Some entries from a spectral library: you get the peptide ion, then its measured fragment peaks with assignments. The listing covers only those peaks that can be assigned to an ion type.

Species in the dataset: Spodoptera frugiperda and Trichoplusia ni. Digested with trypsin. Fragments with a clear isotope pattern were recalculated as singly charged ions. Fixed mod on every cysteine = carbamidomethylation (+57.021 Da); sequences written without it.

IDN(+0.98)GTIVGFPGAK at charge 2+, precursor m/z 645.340
(129.102,15)[y1-H2O] (130.086,4)[y1-NH3] (147.112,12)[y1] (155.082,3)[int PG] (201.123,21)[a2]
(226.119,5)[int PGA] (229.118,15)[b2] (274.103,5)[int N(+0.98)GT] (372.224,100)[y4] (389.131,6)[int DN(+0.98)GT]
(484.204,19)[b5-H2O] (502.219,5)[b5] (519.291,14)[y5] (576.317,59)[y6] (675.384,66)[y7]
(788.465,44)[y8] (889.506,5)[y9] (946.546,19)[y10] (1061.558,24)[y11] (1176.597,41)[y12]
Estimated probability: 99%

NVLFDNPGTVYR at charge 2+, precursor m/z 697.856
(120.081,6)[imm. F] (136.076,3)[imm. Y] (173.129,4)[int TV-CO] (175.119,7)[y1] (186.124,50)[a2]
(201.124,1)[int TV] (214.119,40)[b2] (233.165,4)[int LF-CO] (261.159,2)[int LF] (309.193,2)[b3-H2O]
(310.176,2)[b3-NH3] (327.203,20)[b3] (338.181,6)[y2] (376.186,2)[int LFD] (437.252,2)[y3]
(538.294,1)[y4] (595.314,5)[y5] (675.347,2)[y6-NH3] (692.374,42)[y6] (789.384,3)[y7-NH3]
(806.417,43)[y7] (921.443,50)[y8] (1068.510,100)[y9] (1164.576,1)[y10-NH3] (1181.596,92)[y10]
Estimated probability: 99%

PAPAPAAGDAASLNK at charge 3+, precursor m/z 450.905
(129.102,44)[y1-H2O] (130.086,5)[y1-NH3] (141.102,9)[a2] (147.113,13)[y1] (169.097,23)[b2]
(173.129,8)[int SL-CO] (201.123,22)[int SL] (244.094,5)[int AGD] (261.156,26)[y2] (266.154,7)[b3]
(315.131,9)[int AAGD] (337.188,100)[b4] (461.273,23)[y4] (477.282,7)[a6] (505.278,78)[b6]
(532.309,45)[y5] (603.348,29)[y6] (718.373,13)[y7] (748.360,9)[b9] (775.398,26)[y8]
Estimated probability: 99%